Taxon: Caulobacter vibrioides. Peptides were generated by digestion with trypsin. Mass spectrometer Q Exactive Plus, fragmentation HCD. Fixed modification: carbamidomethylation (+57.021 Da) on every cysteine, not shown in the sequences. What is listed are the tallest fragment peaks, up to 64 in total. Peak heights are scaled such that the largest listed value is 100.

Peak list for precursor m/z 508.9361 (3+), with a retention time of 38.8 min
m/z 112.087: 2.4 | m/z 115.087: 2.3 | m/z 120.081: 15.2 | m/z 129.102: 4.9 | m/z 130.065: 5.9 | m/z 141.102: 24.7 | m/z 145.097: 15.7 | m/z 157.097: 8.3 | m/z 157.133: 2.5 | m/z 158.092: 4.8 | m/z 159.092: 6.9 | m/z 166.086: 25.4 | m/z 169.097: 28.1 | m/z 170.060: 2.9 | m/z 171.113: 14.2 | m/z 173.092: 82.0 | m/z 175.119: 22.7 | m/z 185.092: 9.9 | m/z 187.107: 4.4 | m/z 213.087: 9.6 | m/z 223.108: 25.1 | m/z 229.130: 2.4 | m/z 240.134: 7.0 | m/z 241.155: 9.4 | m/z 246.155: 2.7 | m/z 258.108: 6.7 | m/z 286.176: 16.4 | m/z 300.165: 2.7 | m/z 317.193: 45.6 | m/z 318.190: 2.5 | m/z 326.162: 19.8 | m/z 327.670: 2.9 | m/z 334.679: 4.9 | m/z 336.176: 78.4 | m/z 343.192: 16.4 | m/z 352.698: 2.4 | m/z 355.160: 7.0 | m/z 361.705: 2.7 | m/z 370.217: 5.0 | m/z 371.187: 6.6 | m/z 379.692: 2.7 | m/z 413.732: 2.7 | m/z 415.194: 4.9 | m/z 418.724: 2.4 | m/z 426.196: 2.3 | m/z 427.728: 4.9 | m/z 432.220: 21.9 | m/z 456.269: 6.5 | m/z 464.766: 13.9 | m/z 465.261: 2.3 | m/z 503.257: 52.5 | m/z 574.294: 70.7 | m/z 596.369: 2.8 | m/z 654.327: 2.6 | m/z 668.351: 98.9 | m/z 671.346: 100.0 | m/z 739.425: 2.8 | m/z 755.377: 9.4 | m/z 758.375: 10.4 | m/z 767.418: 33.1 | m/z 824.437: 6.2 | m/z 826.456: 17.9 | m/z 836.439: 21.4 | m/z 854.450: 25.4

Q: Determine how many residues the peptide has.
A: Length: 14 residues.

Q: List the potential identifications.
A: WRLPDVSPAADAAR, confident

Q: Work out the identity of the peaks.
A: y(7) = 671.346 | b(5) = 668.351 | y(7)++ = 336.176 | y(6) = 574.294 | y(5) = 503.257 | y(3) = 317.193 | b(6) = 767.418 | internal PA = 169.097 | b(7) = 854.450 | internal PA-CO = 141.102 | y(1) = 175.119 | y(4) = 432.220 | b(7)-H2O = 836.439 | b(2)-NH3 = 326.162 | a(7) = 826.456 | y(8) = 758.375 | internal SP = 185.092 | internal PD = 213.087 | internal SP-CO = 157.097 | internal PAA = 240.134 | internal PAAD = 355.160 | imm. W = 159.092 | internal AAD = 258.108 | b(3) = 456.269 | b(7)++ = 427.728 | b(5)++ = 334.679 | y(4)-NH3 = 415.194 | y(1)-NH3 = 158.092 | internal VS = 187.107 | a(6) = 739.425 | y(3)-NH3 = 300.165 | y(8)++ = 379.692 | y(2) = 246.155 | b(7)-H2O++ = 418.724 | y(2)-NH3 = 229.130 | imm. R-NH3 = 112.087 | internal PAADA = 426.196

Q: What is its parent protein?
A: Conserved hypothetical cytosolic protein (CCNA_01109, A0A0H3C8N6), residues 59 to 72.

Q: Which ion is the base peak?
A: That peak, m/z 671.346, is y(7): the last 7 residues (PAADAAR), charge 1+.

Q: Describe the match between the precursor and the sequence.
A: Calculated m/z 508.9354 implies an error of +1.3 ppm.